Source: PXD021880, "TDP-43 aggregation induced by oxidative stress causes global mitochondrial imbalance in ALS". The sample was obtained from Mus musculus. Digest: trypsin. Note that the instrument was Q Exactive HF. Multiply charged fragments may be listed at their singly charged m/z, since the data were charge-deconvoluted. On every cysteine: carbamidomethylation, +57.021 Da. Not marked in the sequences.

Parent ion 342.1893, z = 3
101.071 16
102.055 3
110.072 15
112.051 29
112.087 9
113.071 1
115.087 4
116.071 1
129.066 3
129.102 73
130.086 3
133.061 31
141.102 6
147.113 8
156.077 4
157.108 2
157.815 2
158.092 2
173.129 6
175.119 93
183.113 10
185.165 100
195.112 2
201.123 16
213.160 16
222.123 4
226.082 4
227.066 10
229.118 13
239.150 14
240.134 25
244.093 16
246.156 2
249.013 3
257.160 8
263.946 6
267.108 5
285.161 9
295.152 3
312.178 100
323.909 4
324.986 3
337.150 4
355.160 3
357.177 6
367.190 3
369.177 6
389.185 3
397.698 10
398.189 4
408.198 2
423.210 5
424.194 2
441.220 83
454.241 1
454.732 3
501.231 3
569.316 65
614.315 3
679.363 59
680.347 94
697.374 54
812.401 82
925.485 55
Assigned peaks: 185.165 a2 | 312.178 y2 | 680.347 y5-NH3 | 175.119 y1 | 441.220 y3 | 812.401 y6 | 569.316 y4 | 679.363 y5-H2O | 925.485 y7 | 697.374 y5 | 201.123 internal LD-CO | 244.093 internal DQ | 101.071 Imm-Q | 213.160 b2 | 110.072 Imm-H | 229.118 internal LD | 397.698 y6-H2O 2+ | 112.087 Imm-R-NH3 | 285.161 y4 2+ | 257.160 internal QK | 357.177 internal LDQ | 423.210 y3-H2O | 267.108 internal EH | 398.189 y6-NH3 2+ | 501.231 internal DQKE | 102.055 Imm-E | 454.732 y7-NH3 2+ | 295.152 y2-NH3 | 158.092 y1-NH3 | 424.194 y3-NH3 | 157.108 y1-H2O | 454.241 y7-H2O 2+
Matches: {"VLDQKEHR": 0.99}
Mods: none
Molecular formula: C43H73N15O14
Intensity explained: 77%
Neutral mass: 1023.546 Da